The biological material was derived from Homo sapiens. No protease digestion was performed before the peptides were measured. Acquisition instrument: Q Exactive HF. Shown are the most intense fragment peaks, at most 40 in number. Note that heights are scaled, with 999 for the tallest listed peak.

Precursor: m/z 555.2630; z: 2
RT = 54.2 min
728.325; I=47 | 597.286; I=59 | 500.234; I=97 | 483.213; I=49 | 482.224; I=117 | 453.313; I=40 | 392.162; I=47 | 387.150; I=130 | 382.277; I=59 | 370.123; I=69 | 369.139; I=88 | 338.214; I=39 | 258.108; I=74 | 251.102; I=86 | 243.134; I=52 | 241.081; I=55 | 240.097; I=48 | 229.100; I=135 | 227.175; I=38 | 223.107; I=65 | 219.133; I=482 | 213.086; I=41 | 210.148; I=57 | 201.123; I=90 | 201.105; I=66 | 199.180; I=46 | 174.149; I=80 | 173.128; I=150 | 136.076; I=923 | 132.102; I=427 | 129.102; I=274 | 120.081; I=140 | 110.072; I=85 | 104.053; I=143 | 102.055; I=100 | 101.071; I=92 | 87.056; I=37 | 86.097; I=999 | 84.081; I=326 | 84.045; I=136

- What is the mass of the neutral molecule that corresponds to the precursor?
  That works out to 1108.511 Da: (m/z − 1.00728) × 2.

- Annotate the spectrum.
  imm(L/I) 86.097 | imm(Y) 136.076 | y_2 219.133 | y_1 132.102 | imm(M) 104.053 | imm(E-H2O) 84.045 | PM internal 229.100 | b_3 387.150 | b_4-H2O 482.224 | imm(E) 102.055 | b_4 500.234 | a_1 101.071 | y_2-H2O 201.123 | b_3-H2O 369.139 | YS internal 251.102 | b_2 258.108 | b_3-NH3 370.123 | PM-CO internal 201.105 | YS-CO internal 223.107 | b_5 597.286 | b_2-NH3 241.081 | EL internal 243.134 | b_2-H2O 240.097 | PMY internal 392.162 | b_6 728.325

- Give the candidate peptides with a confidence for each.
  QEELPMYSL, 99%

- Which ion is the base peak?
  The ion imm(L/I) gives the peak at m/z 86.097; it corresponds to the immonium ion of leucine or isoleucine.

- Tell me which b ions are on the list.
  b2, b3, b4, b5 and b6.

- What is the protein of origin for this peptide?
  Ubiquitin-conjugating enzyme E2 variant 3 (UEVLD, Q8IX04), residues 136 to 144.